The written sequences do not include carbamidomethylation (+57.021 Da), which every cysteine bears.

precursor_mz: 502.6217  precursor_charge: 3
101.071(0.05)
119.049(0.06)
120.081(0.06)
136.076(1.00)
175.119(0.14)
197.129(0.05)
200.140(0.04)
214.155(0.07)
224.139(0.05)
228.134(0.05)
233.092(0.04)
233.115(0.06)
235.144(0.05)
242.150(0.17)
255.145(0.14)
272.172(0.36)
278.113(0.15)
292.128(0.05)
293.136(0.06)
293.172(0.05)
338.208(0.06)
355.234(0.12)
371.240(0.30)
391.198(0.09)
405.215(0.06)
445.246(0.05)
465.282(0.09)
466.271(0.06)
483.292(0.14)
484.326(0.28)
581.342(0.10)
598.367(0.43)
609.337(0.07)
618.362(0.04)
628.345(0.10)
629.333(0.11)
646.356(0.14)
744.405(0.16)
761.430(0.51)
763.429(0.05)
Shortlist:
#1 QLLQYVYNLVPR (firm)
Elemental formula: C71H112N18O18
Calculated monoisotopic mass: 1504.8402 Da
Bonds covered: 10 of 11
Protein: DNA replication licensing factor MCM4 (MCM4, P33991)
Protein positions: 518-529
Species: Homo sapiens
Order not fixed by the main ion series: Q1-L2
Explained peaks:
  175.119 y1+
  272.172 y2+
  371.240 y3+
  484.326 y4+
  598.367 y5+
  761.430 y6+
  242.150 b2+
  355.234 b3+
  483.292 b4+
  646.356 b5+
  255.145 y2-NH3+
  581.342 y5-NH3+
  744.405 y6-NH3+
  224.139 b2-H2O+
  338.208 b3-NH3+
  465.282 b4-H2O+
  466.271 b4-NH3+
  628.345 b5-H2O+
  629.333 b5-NH3+
  101.071 a1+
  214.155 a2+
  618.362 a5+
  197.129 int. VP
  200.140 int. NL-CO
  228.134 int. NL
  278.113 int. YN
  292.128 int. QY
  391.198 int. QYV
  405.215 int. LQY
  136.076 imm(Y)

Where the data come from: Origin (species): Homo sapiens. Conditions of this sample: extract: diGly (K-epsilon-GG) ubiquitin remnant enrichment; method: triplex SILAC (light/medium/heavy), basic reversed-phase fractionation, Q Exactive; silac mix: light DMSO, medium lenalidomide 1 uM, heavy lenalidomide 10 uM; fraction: 4. Ion dissociation was performed by HCD.